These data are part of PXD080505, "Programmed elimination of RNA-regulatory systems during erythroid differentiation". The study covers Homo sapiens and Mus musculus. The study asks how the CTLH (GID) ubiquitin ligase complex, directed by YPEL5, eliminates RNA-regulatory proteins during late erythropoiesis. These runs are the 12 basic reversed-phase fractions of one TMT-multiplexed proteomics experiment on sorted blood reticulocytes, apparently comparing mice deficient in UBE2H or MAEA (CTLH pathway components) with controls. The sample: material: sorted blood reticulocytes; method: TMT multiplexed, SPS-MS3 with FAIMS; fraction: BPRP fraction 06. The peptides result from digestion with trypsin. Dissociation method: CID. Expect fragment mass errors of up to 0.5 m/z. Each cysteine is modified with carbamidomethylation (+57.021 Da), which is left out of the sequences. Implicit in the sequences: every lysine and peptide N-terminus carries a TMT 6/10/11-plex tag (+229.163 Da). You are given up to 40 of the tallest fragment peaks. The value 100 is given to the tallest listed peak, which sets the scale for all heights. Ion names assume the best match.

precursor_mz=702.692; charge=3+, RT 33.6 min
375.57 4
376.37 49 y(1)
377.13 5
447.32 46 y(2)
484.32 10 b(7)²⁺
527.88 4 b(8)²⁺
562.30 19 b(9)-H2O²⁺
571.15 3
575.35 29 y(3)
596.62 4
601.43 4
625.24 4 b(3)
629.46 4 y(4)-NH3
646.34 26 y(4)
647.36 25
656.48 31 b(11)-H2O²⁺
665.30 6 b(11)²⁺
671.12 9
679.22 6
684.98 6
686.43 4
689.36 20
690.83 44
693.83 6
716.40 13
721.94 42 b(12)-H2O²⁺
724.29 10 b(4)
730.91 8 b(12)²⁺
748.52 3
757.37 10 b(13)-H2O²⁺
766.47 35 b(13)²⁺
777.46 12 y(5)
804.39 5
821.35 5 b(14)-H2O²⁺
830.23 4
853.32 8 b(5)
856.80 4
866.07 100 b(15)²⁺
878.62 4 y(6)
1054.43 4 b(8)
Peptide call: TYMVEGGSSSTMAQAK [99%]
Elemental formula: C83[13C]8H150N20[15N]2O30S2 | Calculated mass: 2105.0539 Da | Intensity explained: 73% | Bond coverage: 11 of 15 | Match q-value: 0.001 | Protein match: Uroporphyrinogen decarboxylase (Urod, P70697) | Position in protein: 163-178 | Protein's organism: Mus musculus | Precursor neutral mass: 2105.054 Da